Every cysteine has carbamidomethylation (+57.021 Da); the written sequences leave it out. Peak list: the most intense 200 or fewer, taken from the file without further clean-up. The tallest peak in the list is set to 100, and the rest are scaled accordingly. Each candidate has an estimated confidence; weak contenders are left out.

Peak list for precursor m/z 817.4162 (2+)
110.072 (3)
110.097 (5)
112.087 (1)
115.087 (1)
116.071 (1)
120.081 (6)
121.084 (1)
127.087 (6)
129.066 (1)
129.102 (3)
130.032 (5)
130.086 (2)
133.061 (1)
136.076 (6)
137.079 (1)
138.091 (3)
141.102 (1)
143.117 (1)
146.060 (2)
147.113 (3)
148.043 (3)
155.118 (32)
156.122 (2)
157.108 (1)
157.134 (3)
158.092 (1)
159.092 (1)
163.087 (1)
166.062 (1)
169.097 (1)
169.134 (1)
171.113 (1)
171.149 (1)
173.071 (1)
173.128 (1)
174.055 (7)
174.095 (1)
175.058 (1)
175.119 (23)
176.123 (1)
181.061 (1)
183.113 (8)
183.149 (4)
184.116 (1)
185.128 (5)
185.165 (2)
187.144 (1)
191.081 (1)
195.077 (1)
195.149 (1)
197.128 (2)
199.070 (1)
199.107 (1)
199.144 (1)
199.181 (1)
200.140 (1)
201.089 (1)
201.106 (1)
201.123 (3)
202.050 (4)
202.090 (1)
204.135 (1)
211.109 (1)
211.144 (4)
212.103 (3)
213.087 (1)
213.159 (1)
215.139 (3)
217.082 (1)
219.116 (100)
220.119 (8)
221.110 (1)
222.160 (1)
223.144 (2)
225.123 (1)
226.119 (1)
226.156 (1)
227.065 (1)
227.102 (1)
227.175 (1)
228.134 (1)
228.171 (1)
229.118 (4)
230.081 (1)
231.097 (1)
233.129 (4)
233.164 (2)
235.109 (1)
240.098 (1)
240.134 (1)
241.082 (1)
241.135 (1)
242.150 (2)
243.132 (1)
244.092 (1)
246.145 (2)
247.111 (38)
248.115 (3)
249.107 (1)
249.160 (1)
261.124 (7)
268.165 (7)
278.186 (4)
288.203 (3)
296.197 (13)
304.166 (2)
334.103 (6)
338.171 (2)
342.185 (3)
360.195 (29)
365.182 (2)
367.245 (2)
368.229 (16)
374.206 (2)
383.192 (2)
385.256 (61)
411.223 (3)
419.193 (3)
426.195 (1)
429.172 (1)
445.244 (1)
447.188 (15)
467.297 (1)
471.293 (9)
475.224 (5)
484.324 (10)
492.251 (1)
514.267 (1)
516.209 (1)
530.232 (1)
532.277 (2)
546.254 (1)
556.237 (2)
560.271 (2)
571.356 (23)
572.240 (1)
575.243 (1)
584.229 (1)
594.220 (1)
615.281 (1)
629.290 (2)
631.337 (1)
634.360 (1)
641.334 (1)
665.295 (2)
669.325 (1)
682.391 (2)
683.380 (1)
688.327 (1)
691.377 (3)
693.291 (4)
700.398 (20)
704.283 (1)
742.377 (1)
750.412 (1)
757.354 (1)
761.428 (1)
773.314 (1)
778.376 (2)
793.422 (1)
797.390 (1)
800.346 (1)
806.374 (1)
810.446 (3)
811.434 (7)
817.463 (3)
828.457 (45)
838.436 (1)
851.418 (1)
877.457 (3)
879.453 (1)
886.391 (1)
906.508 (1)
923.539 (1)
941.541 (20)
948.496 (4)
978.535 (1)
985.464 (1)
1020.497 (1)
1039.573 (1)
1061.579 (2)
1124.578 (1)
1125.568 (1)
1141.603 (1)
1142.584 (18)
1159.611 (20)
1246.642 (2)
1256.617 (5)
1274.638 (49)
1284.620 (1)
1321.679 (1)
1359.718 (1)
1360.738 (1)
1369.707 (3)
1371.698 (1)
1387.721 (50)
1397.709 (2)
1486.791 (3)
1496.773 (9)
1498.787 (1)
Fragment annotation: 175.119 is y1 +R | 288.203 is y2 +I | 385.256 is y3 +P | 484.324 is y4 +V | 571.356 is y5 +S | 700.398 is y6 +E | 828.457 is y7 +Q | 941.541 is y8 +I | 1159.611 is y9 +W(+31.99) | 1274.638 is y10 +D | 1387.721 is y11 +L | 1486.791 is y12 +V | 247.111 is b2 +M(+15.99)V | 360.195 is b3 +L | 475.224 is b4 +D | 693.291 is b5 +W(+31.99) | 806.374 is b6 +I | 157.108 is y1-18 | 158.092 is y1-17 | 367.245 is y3-18 | 368.229 is y3-17 | 467.297 is y4-17 | 682.391 is y6-18 | 810.446 is y7-18 | 811.434 is y7-17 | 923.539 is y8-18 | 1141.603 is y9-18 | 1142.584 is y9-17 | 1256.617 is y10-18 | 1369.707 is y11-18 | 183.113 is b2-64 | 296.197 is b3-64 | 342.185 is b3-18 | 411.223 is b4-64 | 629.290 is b5-64 | 742.377 is b6-64 | 219.116 is a2 | 665.295 is a5 | 778.376 is a6 | 169.134 is int VP-28 | 183.149 is int PI-28 | 185.165 is int VL-28 | 197.128 is int VP | 199.070 is int ES-18 | 201.123 is int LD-28 | 211.144 is int PI | 213.159 is int VL | 217.082 is int ES | 229.118 is int LD | 242.150 is int IQ | 334.103 is int DW(+31.99) | 447.188 is int LDW(+31.99) | 546.254 is int VLDW(+31.99) | 560.271 is int LDW(+31.99)I | 575.243 is int DW(+31.99)IQ | 112.087 is immonium R-17 | 159.092 is immonium W | 176.123 is y1 13C | 184.116 is b2-64 13C | 220.119 is a2 13C | 248.115 is b2 13C
Candidate peptides:
#1 M(+15.99)VLDW(+31.99)IQESVPIR (prob. 90%)
Modifications: oxidation on M1 and dioxidation on W5 | Precursor mass error: -0.2 ppm | Share of listed intensity explained: 72% | Bond coverage: 12 of 12 | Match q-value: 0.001 | Measured neutral mass: 1632.818 Da | Order taken from the database: none

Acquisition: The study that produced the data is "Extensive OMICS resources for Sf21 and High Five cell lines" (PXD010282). Species listed for the study: Spodoptera frugiperda and Trichoplusia ni. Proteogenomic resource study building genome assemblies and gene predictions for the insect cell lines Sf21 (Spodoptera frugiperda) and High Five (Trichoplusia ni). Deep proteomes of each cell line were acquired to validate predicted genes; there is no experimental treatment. Recorded for this sample: strain: Sf21; material: cells; extract: tryptic peptides, high pH reversed-phase prefractionated; method: MaxQuant Andromeda peak list, HCD FTMS. Digest: trypsin. Charge deconvolution was applied to those fragments whose charge was readable.